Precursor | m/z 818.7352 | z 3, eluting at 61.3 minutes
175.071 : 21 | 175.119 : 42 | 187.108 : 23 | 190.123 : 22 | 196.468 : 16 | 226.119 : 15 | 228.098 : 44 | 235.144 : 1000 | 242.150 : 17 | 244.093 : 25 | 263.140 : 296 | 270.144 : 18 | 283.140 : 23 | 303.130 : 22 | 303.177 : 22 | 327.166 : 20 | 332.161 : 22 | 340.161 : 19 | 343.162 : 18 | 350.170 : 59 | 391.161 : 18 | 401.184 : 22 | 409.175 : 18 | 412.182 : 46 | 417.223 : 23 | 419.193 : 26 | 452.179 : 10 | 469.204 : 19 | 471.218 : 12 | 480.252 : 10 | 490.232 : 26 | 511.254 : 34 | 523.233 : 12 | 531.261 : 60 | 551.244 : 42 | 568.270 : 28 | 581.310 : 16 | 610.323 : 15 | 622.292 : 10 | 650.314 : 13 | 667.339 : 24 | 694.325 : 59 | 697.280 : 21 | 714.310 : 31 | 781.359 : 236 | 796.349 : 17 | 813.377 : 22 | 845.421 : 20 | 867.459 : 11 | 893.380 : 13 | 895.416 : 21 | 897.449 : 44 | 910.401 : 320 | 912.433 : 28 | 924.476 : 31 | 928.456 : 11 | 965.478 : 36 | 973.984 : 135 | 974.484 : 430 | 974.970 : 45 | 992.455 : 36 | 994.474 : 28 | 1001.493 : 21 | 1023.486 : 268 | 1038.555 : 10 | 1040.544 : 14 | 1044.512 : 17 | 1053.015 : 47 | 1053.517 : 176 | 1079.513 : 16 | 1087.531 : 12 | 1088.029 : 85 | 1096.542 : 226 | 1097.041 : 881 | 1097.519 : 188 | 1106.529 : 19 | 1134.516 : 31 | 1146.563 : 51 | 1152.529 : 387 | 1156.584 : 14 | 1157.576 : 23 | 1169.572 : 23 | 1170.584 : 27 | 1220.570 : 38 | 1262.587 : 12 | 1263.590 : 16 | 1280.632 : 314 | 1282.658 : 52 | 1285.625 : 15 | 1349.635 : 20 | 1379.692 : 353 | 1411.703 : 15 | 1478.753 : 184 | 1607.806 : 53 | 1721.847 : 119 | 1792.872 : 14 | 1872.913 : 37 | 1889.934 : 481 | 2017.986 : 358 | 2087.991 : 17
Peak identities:
175.119: y1
303.177: y3
417.223: y4
531.261: y5
694.325: y6
781.359: y7
910.401: y8
1023.486: y9
1152.529: y10
1280.632: y11
1379.692: y12
1478.753: y13
1607.806: y14
1721.847: y15
1792.872: y16
1889.934: y17
973.984: y18++
2017.986: y19
1053.015: y20++
1096.542: y21++
263.140: b2
350.170: b3
893.380: y8-NH3
1134.516: y10-H2O
1263.590: y11-NH3
1872.913: y17-NH3
965.478: y18-NH3++
2087.991: y20-NH3
1044.512: y20-NH3++
1087.531: y21-H2O++
1088.029: y21-NH3++
332.161: b3-H2O
419.193: b4-H2O
490.232: b5-H2O
235.144: a2
175.071: internal SS
187.108: internal VS
226.119: internal AGP
244.093: internal NE
283.140: internal PAN
303.130: internal SSAG
340.161: internal GPAN
343.162: internal NEV
412.182: internal PANE
511.254: internal PANEV
610.323: internal PANEVV
Candidate sequences:
1. YVSSAGPANEVVKEIESYNNGAR, 99%
Monoisotopic mass: 2453.1823 Da
Precursor error: +0.6 ppm
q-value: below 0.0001
Protein's organism: Sordaria macrospora
Precursor neutral mass: 2453.184 Da
Specificity: one end was not made by the enzyme

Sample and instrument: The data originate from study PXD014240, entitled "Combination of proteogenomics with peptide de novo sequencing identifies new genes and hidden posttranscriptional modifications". The sample comes from Sordaria macrospora. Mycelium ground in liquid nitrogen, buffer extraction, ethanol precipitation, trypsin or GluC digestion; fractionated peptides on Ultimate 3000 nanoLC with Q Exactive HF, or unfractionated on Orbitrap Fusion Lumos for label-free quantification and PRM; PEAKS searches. Sample details: strain: R19027 (wild type); genotype: wild type; genome: PRJNA391581; material: mycelium; time: 7 days; medium: BMM liquid medium; method: trypsin digestion, pH 8. The proteins underwent trypsin digestion.